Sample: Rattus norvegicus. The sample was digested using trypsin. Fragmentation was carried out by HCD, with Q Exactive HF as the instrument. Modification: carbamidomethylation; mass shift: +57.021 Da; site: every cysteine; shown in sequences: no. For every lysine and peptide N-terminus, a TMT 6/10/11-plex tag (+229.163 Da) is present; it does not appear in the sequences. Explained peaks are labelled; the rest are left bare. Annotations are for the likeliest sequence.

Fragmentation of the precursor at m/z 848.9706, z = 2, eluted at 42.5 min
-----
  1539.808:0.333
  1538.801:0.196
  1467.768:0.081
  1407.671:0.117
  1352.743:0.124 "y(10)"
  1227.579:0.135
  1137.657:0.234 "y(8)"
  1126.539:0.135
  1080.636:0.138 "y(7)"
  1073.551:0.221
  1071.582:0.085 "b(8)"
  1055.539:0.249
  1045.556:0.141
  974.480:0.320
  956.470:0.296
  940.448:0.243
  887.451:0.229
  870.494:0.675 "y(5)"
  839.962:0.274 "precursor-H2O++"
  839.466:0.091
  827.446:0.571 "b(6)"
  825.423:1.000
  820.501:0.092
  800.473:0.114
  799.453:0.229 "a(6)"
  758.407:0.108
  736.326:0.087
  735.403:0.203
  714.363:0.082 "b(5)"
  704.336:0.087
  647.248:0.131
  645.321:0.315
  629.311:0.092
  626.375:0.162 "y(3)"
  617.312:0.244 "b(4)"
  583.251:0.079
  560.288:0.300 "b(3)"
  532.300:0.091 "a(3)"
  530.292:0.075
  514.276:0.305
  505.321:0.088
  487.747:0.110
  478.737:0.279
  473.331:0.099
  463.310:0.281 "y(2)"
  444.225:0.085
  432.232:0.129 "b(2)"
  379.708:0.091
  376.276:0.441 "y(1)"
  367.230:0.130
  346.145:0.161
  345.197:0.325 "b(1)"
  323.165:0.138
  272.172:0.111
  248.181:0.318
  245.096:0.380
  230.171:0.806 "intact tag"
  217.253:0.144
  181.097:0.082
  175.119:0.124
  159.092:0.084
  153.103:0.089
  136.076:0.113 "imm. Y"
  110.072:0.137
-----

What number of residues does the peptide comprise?
Residue count: 11.

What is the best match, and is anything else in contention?
DSQGPLPFYSK
Est. probability: 0.99

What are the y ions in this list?
y1, y2, y3, y5, y7, y8 and y10.

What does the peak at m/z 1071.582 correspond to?
The peak at m/z 1071.582 belongs to b(8), i.e. the first 8 residues (DSQGPLPF), charge 1+.

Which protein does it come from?
Mitochondrial dicarboxylate carrier (Slc25a10, O89035), residues 91 to 101.

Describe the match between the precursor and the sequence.
Expected m/z 848.9692; deviation +1.7 ppm.